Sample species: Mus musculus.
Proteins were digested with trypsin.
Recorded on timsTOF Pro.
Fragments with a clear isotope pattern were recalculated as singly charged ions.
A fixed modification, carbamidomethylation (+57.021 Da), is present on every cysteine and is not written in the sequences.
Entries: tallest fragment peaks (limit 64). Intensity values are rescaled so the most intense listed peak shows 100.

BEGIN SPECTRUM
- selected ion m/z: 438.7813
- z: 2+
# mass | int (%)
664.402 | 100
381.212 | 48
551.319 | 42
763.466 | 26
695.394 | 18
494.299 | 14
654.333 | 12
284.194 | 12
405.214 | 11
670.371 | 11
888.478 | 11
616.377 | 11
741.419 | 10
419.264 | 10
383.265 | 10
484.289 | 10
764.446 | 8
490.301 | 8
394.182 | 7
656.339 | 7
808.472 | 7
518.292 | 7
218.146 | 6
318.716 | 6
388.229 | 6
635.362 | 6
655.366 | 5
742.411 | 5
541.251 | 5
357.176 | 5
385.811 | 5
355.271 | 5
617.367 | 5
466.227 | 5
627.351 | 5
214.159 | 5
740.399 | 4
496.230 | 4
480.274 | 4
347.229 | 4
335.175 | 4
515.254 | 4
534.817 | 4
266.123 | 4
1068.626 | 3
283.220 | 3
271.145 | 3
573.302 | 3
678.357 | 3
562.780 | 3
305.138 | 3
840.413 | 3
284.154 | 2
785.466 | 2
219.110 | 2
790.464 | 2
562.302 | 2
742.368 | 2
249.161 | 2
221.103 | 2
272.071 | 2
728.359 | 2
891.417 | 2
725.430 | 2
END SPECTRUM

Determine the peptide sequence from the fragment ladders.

The precursor ion (m/z 438.7813, charge 2+) has a neutral mass of 875.548 Da.

For the y series, read from the C-terminus and start from water plus a proton (19.018):
y2 218.146: +199.128 = a gap (could be A + K, in either order)
y3 381.212: +163.066 = Y
y4 494.299: +113.087 = L/I
y5 551.319: +57.020 = G
y6 664.402: +113.083 = L/I
y7 763.466: +99.064 = V
Gap between the last y ion and the whole peptide (MH+): 113.09 = L/I

Sequence with mass gaps: LVLGLY[gap 199.128]. I and L are not distinguished.

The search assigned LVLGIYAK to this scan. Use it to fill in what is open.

The gap of 199.128 is AK, calculated 199.132.
Calculated mass 875.548 Da; observed 875.548 Da.

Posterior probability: 0.99
Annotation: y2 at 218.146, y3 at 381.212, y4 at 494.299, y5 at 551.319, y6 at 664.402, y7 at 763.466, b4 at 383.265, a4 at 355.271, LGI internal at 284.194, GIYA internal at 405.214